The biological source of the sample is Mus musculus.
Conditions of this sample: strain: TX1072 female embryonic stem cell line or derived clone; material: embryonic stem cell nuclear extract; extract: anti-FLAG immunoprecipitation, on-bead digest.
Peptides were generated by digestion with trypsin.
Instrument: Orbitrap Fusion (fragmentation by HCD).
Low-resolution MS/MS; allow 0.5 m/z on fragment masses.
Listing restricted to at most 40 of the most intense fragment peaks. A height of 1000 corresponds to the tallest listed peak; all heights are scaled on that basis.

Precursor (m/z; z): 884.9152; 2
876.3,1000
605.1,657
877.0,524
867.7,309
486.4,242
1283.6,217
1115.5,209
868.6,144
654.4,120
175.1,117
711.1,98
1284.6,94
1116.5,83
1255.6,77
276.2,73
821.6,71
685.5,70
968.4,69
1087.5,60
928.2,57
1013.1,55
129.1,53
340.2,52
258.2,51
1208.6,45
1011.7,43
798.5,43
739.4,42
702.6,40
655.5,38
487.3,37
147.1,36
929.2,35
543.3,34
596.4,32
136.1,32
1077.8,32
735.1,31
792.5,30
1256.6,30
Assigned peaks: 175.1 = y1, 1208.6 = y9, 605.1 = y9²⁺, 711.1 = y11²⁺, 792.5 = y12²⁺, 543.3 = b5-H2O, 876.3 = prec-H2O²⁺, 136.1 = imm. Y
Likeliest peptide: QGYPDHMVFSEFRR - strong, 90%
Modifications: none; Calculated mass: 1767.8151 Da; Precursor error: +0.4 ppm; Bond coverage: 4 of 13; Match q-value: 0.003; From protein: Unconventional myosin-XVIIIa (Myo18a, Q9JMH9); Measured neutral mass: 1767.816 Da; Order not shown by the fragments: Q1-G2, P4-D5, H6-R13